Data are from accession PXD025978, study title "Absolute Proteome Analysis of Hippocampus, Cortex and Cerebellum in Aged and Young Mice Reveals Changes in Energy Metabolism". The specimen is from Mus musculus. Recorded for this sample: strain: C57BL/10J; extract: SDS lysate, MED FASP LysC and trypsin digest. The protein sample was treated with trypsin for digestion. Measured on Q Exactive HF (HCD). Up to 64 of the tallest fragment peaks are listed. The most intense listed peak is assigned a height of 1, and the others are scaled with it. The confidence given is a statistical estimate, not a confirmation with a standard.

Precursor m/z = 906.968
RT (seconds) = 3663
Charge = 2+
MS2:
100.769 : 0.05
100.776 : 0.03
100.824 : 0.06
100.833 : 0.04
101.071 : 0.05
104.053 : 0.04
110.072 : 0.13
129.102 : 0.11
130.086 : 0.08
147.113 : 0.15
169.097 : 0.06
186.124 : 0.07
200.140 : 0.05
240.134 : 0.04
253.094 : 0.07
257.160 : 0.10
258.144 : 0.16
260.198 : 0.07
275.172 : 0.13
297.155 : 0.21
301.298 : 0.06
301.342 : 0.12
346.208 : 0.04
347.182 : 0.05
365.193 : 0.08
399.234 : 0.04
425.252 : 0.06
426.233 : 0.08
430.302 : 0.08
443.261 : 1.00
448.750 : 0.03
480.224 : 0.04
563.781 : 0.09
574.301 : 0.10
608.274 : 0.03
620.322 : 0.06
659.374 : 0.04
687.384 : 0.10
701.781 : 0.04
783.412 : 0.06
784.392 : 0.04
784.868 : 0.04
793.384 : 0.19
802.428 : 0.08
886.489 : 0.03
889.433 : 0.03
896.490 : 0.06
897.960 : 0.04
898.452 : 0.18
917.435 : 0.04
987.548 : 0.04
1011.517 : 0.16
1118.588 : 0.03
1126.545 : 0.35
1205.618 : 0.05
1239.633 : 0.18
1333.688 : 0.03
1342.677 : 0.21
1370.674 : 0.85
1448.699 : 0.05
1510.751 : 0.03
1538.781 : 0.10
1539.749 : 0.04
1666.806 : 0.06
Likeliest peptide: RLEQGQAIDDLMPAQK 99%
Modifications: none | Chemical formula: C76H129N23O26S | Explained intensity: 74% | Source protein: Creatine kinase B-type (Ckb, Q04447) | Position in protein: 366-381 | Protein's organism: Mus musculus | Cleavage: one end was not made by the enzyme | Order not fixed by the main ion series: R1-E3, Q4-A7
Labelled peaks: {"101.071": "Imm-Q", "104.053": "Imm-M", "129.102": "y_1-H2O", "130.086": "y_1-NH3", "147.113": "y_1", "169.097": "int. PA", "257.160": "y_2-H2O", "258.144": "y_2-NH3", "275.172": "y_2", "297.155": "int. PAQ", "346.208": "y_3", "399.234": "b_3", "425.252": "y_4-H2O", "426.233": "y_4-NH3", "443.261": "y_4", "448.750": "b_8 2+", "563.781": "b_10 2+", "574.301": "y_5", "620.322": "b_11 2+", "687.384": "y_6", "783.412": "b_7", "784.392": "y_7-H2O", "896.490": "b_8", "897.960": "precursor-H2O 2+", "898.452": "precursor-NH3 2+", "917.435": "y_8", "1011.517": "b_9", "1126.545": "b_10", "1239.633": "b_11", "1342.677": "a_12", "1370.674": "b_12", "1538.781": "b_14", "1666.806": "b_15"}